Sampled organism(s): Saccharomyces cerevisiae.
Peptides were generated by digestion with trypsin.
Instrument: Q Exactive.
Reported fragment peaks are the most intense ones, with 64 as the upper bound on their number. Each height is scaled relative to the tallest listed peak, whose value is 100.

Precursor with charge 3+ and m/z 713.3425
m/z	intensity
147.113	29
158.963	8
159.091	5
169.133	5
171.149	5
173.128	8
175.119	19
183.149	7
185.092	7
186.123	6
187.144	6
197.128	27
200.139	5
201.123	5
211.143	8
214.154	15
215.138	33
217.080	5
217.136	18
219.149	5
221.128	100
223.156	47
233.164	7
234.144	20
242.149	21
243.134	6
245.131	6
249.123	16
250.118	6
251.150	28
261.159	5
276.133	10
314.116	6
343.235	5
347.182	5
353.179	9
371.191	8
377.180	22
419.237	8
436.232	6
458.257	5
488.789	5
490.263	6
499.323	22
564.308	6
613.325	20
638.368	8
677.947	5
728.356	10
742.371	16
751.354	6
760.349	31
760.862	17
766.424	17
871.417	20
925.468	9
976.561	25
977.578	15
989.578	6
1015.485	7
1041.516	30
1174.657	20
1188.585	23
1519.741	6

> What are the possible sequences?
TFQLEPSM(ox)FGLEEHELSK [0.99]

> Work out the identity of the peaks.
147.113 (y1), 221.128 (a2), 234.144 (y2), 249.123 (b2), 353.179 (int. QLE-H2O), 371.191 (int. QLE), 377.180 (b3), 458.257 (y4-H2O), 490.263 (b4), 613.325 (y5), 728.356 (y13-CH4SO^2+), 742.371 (y6), 751.354 (y13-H2O^2+), 760.349 (y13^2+), 871.417 (y7), 1041.516 (y9), 1188.585 (y10)

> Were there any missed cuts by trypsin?
None.

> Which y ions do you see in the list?
y1, y2, y5, y6, y7, y9, y10 and y13.

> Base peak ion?
m/z 221.128: a2, the first 2 residues (TF), charge 1+, minus CO.

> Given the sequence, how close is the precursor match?
Calculation gives m/z 713.3419, hence an error of +0.9 ppm.